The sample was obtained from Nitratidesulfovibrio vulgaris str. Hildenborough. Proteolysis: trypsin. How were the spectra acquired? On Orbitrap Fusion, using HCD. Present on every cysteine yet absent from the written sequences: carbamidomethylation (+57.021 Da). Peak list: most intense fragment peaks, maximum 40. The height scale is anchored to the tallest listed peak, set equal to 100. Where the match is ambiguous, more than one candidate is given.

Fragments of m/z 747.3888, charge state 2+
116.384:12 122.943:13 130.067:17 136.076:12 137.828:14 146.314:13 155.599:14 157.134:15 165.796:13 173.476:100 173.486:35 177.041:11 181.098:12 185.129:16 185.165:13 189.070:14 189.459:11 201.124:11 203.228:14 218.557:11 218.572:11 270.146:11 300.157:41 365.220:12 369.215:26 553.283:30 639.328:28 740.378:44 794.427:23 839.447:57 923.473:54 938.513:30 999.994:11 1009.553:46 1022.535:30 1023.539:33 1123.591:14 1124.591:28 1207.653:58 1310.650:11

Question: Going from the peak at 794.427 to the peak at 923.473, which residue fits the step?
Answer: The separation is 129.046, consistent with glutamate (E) at residue mass 129.043.

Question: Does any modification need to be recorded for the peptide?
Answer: None.

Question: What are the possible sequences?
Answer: LADATVELQGMFAK
Confidence: very strong, 99%
Other candidates: nothing close

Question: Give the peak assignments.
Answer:
- y8+, 923.47
- b3+, 300.16
- y9+ isotope, 1023.54
- y9+, 1022.54
- y5+, 553.28
- y7+, 794.43
- b2+, 185.13
- a2+, 157.13
- y10+, 1123.59
- y3+, 365.22
- y2-NH3+, 201.12
Probably mixed in: MGVPTAVVTPFYGR, charge 2, m/z 747.89; its peaks: b2+ 189.07, y5+ 639.33, y6+ 740.38, y7+ 839.45, y8+ 938.51, y9+ 1009.55, y11+ 1207.65